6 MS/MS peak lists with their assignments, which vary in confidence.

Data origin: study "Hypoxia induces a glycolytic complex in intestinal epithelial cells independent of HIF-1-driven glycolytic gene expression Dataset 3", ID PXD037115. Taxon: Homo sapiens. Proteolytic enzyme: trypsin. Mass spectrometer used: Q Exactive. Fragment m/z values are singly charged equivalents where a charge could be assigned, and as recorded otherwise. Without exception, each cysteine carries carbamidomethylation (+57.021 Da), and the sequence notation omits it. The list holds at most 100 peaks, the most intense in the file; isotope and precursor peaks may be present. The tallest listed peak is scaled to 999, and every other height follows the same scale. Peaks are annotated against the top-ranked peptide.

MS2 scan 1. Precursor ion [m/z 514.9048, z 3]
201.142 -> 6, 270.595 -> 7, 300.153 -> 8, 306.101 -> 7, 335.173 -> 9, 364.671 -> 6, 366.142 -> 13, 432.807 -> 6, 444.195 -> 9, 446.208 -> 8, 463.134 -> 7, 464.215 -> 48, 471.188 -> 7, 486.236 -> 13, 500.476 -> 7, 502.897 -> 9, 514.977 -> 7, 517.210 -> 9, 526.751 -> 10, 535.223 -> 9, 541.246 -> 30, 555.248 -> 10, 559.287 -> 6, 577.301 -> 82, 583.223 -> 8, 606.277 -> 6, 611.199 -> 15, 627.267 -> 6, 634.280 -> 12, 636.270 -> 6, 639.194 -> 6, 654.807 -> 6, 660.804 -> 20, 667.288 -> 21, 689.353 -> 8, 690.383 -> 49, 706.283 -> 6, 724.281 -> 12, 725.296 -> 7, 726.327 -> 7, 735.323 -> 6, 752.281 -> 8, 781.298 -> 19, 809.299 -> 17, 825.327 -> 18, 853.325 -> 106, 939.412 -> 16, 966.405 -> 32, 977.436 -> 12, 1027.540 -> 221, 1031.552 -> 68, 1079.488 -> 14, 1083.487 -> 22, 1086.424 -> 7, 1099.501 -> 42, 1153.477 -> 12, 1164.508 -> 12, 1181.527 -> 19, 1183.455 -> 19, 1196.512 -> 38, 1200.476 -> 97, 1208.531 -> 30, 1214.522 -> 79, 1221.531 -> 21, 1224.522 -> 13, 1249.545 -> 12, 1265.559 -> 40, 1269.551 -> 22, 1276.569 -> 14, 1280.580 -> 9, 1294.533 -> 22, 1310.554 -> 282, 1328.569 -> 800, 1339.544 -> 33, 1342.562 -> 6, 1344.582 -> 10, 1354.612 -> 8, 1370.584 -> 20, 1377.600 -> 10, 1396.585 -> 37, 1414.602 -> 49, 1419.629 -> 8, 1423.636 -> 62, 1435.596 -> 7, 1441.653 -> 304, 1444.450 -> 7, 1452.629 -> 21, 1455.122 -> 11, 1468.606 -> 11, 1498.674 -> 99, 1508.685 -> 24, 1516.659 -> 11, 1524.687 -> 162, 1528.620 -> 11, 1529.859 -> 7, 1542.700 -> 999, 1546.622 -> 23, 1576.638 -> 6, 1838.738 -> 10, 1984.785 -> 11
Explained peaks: 300.15 = int. IEG, 335.17 = y3, 446.21 = y4-H2O, 464.22 = y4, 541.25 = y9-H2O++, 559.29 = y5-H2O, 577.30 = y5, 611.20 = b5, 690.38 = y6, 724.28 = b6, 825.33 = a7, 853.33 = b7, 966.41 = b8, 1079.49 = b9, 1099.50 = y9, 1196.51 = y10-H2O, 1208.53 = b10, 1214.52 = y10, 1265.56 = b11, 1310.55 = y11-H2O, 1328.57 = y11, 1396.59 = b12, 1423.64 = y12-H2O, 1441.65 = y12, 1542.70 = precursor
Peptide: TLNDELEIIEGMK + a calcium ion in place of two protons (+37.947 Da) (site open) (probable)
Source protein: 60 kDa heat shock protein, mitochondrial (HSPD1, P10809)
Location: 206-218
Precursor neutral mass: 1541.693 Da

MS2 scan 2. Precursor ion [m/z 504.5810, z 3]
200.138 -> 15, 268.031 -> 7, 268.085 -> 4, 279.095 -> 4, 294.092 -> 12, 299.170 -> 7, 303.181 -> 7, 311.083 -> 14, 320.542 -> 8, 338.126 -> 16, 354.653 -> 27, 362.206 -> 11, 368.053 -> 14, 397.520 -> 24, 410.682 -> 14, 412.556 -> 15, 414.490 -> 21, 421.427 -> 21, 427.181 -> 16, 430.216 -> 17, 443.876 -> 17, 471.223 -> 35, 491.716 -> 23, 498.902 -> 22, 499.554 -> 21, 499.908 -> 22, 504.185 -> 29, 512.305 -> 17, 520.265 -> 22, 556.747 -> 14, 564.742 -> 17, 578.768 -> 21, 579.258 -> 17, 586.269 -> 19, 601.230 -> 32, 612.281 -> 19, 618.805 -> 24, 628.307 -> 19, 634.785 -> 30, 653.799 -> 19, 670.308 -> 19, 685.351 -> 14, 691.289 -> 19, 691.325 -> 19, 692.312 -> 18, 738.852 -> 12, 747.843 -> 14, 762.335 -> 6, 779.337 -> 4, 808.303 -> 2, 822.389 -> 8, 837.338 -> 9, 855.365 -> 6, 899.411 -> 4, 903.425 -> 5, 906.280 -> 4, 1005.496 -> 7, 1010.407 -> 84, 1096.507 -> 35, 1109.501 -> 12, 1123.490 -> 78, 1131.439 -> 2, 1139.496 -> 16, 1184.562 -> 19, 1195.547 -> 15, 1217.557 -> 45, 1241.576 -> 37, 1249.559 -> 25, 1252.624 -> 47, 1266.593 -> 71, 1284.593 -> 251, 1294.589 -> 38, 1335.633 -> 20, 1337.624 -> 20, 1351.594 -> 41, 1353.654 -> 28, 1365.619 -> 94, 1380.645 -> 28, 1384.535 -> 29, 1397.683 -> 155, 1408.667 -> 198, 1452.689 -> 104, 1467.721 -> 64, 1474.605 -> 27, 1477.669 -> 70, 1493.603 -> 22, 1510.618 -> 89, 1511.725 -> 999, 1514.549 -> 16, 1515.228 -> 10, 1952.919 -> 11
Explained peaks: none
Peptide: no confident match
Precursor neutral mass: 1510.721 Da

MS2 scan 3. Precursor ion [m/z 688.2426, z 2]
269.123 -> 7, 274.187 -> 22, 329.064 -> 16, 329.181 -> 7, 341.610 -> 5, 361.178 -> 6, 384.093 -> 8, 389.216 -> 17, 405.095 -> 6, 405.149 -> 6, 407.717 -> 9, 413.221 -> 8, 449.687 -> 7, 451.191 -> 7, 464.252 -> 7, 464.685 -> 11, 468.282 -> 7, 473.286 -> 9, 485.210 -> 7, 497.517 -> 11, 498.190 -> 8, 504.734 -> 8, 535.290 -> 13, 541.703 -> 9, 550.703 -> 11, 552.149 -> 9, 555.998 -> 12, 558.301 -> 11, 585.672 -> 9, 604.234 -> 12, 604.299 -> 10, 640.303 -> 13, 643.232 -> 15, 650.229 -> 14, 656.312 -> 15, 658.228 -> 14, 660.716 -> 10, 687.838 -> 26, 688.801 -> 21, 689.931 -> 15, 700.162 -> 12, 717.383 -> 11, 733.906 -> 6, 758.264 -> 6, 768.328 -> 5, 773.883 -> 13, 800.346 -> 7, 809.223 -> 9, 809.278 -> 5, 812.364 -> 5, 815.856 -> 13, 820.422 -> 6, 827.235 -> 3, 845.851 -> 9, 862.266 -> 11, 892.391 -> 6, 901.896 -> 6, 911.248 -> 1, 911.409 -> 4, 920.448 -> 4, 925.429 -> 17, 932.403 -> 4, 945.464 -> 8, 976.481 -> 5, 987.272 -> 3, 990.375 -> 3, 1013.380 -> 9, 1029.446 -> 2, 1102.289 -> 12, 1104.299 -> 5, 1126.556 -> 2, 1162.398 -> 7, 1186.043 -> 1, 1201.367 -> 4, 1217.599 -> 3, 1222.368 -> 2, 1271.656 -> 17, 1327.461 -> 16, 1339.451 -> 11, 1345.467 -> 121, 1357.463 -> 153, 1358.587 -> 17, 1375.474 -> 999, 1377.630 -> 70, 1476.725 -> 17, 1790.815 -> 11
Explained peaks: 274.19 = y2, 389.22 = y3, 498.19 = y9-H2O++, 541.70 = y10-H2O++, 550.70 = y10++, 700.16 = b6, 987.27 = b9, 1013.38 = y9, 1102.29 = b10, 1201.37 = b11, 1375.47 = precursor
Peptide: CDSSPDSAEDVR, carrying a calcium ion in place of two protons (+37.947 Da) at an undetermined site (possible)
Precursor neutral mass: 1374.471 Da

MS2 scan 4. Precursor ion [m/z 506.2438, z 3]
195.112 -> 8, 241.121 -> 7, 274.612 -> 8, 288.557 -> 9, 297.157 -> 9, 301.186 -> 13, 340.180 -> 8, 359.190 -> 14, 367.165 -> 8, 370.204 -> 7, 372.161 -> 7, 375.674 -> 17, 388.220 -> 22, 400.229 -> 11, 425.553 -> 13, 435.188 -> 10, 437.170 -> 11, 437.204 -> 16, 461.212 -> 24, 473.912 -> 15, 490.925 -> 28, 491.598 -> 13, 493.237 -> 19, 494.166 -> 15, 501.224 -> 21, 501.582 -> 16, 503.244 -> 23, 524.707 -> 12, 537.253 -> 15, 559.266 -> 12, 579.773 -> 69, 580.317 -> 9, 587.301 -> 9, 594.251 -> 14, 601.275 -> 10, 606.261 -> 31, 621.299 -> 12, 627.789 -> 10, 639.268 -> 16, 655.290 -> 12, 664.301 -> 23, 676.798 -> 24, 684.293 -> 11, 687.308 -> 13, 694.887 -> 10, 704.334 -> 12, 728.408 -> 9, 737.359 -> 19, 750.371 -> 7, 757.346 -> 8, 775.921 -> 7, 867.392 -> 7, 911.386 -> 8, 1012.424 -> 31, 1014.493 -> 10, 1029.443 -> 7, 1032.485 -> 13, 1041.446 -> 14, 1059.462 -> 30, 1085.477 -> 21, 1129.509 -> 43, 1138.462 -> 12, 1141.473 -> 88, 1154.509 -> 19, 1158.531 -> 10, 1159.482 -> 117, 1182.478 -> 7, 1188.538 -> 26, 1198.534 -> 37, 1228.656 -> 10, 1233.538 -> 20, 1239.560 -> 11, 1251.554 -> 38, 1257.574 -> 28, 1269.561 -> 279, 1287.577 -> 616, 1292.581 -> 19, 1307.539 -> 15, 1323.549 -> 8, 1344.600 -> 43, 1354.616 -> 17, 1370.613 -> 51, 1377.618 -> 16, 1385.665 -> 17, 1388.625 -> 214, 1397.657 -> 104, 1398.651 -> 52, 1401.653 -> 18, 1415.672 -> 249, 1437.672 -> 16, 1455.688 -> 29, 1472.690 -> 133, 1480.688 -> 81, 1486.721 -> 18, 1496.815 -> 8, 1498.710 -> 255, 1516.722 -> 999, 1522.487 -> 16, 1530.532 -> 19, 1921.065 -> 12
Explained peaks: 301.19 = y3, 359.19 = b3, 370.20 = y4-H2O, 388.22 = y4, 503.24 = y5, 579.77 = y10++, 676.80 = b12-H2O++, 1014.49 = b8, 1041.45 = y9-H2O, 1059.46 = y9, 1129.51 = b9, 1158.53 = y10, 1198.53 = b10-H2O, 1269.56 = y11-H2O, 1287.58 = y11, 1370.61 = b12, 1397.66 = y12-H2O, 1398.65 = y12-H2O M+1, 1415.67 = y12, 1516.72 = precursor
Peptide: TKEVYELLDSPGK and a calcium ion in place of two protons (+37.947 Da), position not fixed by the fragments (probable)
Source protein: Bifunctional phosphoribosylaminoimidazole carboxylase/phosphoribosylaminoimidazole succinocarboxamide synthetase (PAICS, P22234)
Location: 18-30
Precursor neutral mass: 1515.710 Da

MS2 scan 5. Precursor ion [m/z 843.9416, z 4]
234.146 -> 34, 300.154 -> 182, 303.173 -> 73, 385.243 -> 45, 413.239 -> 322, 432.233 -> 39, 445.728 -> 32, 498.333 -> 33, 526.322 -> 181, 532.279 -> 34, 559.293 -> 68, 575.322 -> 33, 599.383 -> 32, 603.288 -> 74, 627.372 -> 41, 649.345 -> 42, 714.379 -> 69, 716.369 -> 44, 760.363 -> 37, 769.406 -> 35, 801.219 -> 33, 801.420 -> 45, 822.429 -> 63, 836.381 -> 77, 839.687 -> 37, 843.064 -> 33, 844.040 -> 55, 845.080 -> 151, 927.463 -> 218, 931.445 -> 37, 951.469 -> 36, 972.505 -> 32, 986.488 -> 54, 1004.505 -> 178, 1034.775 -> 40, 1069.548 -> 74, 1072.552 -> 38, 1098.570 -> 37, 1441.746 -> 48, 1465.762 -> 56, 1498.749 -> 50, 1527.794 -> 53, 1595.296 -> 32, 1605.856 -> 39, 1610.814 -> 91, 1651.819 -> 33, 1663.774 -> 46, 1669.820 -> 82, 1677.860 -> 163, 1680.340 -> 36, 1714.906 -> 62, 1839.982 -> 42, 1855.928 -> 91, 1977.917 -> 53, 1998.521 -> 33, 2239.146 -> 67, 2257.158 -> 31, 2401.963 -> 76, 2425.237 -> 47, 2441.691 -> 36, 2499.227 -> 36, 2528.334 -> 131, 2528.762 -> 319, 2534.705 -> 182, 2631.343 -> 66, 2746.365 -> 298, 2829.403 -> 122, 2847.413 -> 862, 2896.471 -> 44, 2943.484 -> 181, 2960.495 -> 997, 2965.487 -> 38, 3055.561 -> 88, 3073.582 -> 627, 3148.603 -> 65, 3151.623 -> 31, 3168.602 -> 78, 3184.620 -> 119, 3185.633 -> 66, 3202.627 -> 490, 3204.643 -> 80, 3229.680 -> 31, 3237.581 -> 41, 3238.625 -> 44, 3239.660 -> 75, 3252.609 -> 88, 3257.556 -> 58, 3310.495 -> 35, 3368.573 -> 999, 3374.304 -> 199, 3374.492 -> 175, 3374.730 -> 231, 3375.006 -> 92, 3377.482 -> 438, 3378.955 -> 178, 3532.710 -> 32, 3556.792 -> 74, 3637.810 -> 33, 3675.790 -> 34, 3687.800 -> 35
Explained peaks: 234.15 = y2, 300.15 = b3, 385.24 = a4, 413.24 = b4, 445.73 = y9++, 526.32 = b5, 559.29 = y11++, 627.37 = b6, 649.35 = y6, 714.38 = y7-H2O, 769.41 = b14-NH3++, 839.69 = precursor-NH3++++, 986.49 = y10-H2O, 1004.51 = y10, 1098.57 = b10-H2O, 1441.75 = b13, 2239.15 = b20-NH3, 2257.16 = y21, 2631.34 = y24, 2746.37 = y25, 2829.40 = y26-H2O, 2847.41 = y26, 2943.48 = y27-NH3, 2960.50 = y27, 3055.56 = y28-H2O, 3073.58 = y28, 3184.62 = y29-H2O, 3185.63 = y29-H2O M+1, 3202.63 = y29
Peptide: GIEILTDMSRPVELSDRETLLNSAT[-18.0106]TSLNSK (unlikely)
Precursor neutral mass: 3371.737 Da

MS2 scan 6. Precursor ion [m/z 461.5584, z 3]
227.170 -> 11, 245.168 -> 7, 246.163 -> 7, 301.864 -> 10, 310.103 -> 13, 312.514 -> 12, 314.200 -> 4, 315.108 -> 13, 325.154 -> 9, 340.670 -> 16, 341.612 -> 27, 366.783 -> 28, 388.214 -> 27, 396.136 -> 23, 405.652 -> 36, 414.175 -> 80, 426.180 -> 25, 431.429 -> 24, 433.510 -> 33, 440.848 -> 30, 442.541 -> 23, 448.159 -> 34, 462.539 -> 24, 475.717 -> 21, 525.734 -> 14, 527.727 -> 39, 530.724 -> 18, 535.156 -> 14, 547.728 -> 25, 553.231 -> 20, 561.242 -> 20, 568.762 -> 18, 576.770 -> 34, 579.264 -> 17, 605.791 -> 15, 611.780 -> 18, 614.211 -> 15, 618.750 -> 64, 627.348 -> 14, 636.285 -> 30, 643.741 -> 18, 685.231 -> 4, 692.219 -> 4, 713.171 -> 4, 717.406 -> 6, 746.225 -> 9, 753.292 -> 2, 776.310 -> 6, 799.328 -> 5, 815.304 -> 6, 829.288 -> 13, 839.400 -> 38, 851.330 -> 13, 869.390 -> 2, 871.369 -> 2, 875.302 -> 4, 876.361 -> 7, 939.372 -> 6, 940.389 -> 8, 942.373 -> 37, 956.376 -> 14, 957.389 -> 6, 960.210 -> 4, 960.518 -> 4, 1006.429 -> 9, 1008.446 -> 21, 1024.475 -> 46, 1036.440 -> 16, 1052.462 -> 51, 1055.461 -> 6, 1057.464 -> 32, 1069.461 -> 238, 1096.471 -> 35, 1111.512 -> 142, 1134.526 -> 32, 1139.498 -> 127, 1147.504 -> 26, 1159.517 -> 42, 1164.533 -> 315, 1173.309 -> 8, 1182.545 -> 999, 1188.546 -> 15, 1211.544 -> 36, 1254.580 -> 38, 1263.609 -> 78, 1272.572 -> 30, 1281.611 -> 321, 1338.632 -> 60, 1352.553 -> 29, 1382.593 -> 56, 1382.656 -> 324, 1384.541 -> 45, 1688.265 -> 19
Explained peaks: 388.21 = y4, 956.38 = y8, 1024.48 = a9, 1052.46 = b9, 1069.46 = y9, 1111.51 = a10, 1139.50 = b10, 1164.53 = y10-H2O, 1182.55 = y10, 1263.61 = y11-H2O, 1281.61 = y11, 1382.66 = precursor
Peptide: TVIIEQSWGSPK with a calcium ion in place of two protons (+37.947 Da) (unlocalised) (likely)
Precursor neutral mass: 1381.653 Da